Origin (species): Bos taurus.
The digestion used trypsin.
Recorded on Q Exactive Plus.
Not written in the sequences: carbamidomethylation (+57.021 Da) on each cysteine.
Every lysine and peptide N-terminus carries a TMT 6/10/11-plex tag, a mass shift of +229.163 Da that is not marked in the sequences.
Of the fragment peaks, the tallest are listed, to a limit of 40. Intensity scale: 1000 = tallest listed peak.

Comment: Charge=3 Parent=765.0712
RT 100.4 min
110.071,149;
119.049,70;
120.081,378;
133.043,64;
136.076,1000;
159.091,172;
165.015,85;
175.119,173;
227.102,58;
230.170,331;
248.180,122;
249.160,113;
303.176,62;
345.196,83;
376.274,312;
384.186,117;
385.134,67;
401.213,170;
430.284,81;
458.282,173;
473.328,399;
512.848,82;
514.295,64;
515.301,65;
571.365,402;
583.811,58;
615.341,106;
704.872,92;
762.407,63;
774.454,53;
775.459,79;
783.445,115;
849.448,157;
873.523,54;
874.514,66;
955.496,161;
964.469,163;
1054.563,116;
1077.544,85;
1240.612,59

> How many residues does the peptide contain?
18 amino acid residues.

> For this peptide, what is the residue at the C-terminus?
Arginine, written R.

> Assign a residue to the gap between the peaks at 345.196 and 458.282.
Subtraction gives 113.086, which matches the residue mass of leucine or isoleucine (L/I) (113.084).

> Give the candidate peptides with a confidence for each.
* DLLPDNGVYIDSFTLPER (firm, 99%)

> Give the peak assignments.
175.119 → y1
401.213 → y3
514.295 → y4
615.341 → y5
762.407 → y6
849.448 → y7
964.469 → y8
1077.544 → y9
1240.612 → y10
345.196 → b1
458.282 → b2
571.365 → b3
783.445 → b5
384.186 → y3-17
430.284 → a2
227.102 → PE internal
120.081 → immonium F
136.076 → immonium Y
230.170 → tag ion

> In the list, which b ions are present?
b1, b2, b3 and b5.

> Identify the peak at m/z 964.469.
Ion: y8. m/z: 964.469. Corresponds to the last 8 residues (DSFTLPER), charge 1+.

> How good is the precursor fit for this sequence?
Error in ppm: +3.4 (calculated m/z 765.0686).